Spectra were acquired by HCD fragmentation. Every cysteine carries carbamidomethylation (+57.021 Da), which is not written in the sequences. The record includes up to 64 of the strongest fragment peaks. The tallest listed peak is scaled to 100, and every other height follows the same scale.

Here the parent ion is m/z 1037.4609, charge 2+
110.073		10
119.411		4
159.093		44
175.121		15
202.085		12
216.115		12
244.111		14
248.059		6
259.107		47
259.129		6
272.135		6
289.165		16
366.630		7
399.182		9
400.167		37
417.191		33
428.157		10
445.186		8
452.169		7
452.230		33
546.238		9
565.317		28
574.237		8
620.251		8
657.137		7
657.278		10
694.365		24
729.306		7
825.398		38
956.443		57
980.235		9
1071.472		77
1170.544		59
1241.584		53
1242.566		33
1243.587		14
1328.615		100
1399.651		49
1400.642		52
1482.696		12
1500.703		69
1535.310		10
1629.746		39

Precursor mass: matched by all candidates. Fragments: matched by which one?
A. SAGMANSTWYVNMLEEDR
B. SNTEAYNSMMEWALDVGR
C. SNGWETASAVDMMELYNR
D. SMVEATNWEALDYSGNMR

(C)
Count the b and y ions that match: 1 for A, 2 for B, 18 for C and 1 for D.

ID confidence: very strong
Fragment ions: 159.093 [immonium W] | 175.121 [y1] | 202.085 [b2] | 216.115 [internal GW-CO] | 244.111 [internal GW] | 259.107 [b3] | 272.135 [y2-NH3] | 289.165 [y2] | 417.191 [a4] | 428.157 [b4-NH3] | 445.186 [b4] | 452.230 [y3] | 546.238 [a5] | 565.317 [y4] | 574.237 [b5] | 657.278 [b6-H2O] | 694.365 [y5] | 825.398 [y6] | 956.443 [y7] | 1071.472 [y8] | 1170.544 [y9] | 1241.584 [y10] | 1328.615 [y11] | 1399.651 [y12] | 1482.696 [y13-H2O] | 1500.703 [y13] | 1629.746 [y14]